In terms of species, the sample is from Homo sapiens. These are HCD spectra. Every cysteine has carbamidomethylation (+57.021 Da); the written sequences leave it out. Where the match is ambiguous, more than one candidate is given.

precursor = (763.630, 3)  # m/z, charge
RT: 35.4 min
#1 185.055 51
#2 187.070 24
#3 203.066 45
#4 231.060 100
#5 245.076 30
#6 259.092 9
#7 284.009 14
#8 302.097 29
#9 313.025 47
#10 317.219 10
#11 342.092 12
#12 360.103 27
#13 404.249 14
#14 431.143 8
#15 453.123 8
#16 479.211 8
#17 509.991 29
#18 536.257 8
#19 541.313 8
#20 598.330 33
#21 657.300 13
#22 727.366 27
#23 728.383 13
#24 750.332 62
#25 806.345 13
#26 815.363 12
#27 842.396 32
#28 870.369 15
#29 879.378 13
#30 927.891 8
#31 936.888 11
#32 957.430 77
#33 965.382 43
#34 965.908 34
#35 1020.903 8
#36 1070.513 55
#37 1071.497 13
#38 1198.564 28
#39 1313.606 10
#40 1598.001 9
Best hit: DDEGDEEGEDGALDDEGHSGIK
Chance of being right: 0.90
PTMs: none; Calculated monoisotopic mass: 2287.8837 Da; Intensity explained: 72%; Source protein: Ribosome biogenesis protein BOP1 (BOP1, Q14137); Protein positions: 74-95; Measured neutral mass: 2287.868 Da; Order not shown by the fragments: G8-E9, G11-A12, G20-K22
Marked peaks: 317.219 [y3 +GIK], 404.249 [y4 +S], 541.313 [y5 +H], 598.330 [y6 +G], 727.366 [y7 +E], 842.396 [y8 +D], 957.430 [y9 +D], 479.211 [y9++], 1070.513 [y10 +L], 1198.564 [y12 +GA], 1313.606 [y13 +D], 657.300 [y13++], 750.332 [y15++ +GE], 879.378 [y17++ +EE], 936.888 [y18++ +D], 231.060 [b2 +DD], 360.103 [b3 +E], 806.345 [y16-NH3++], 870.369 [y17-H2O++], 927.891 [y18-H2O++], 1020.903 [y20-H2O++], 342.092 [b3-H2O], 203.066 [a2], 187.070 [internal-EG], 245.076 [internal-DE], 259.092 [internal-EE], 302.097 [internal-DEG], 431.143 [internal-EGDE]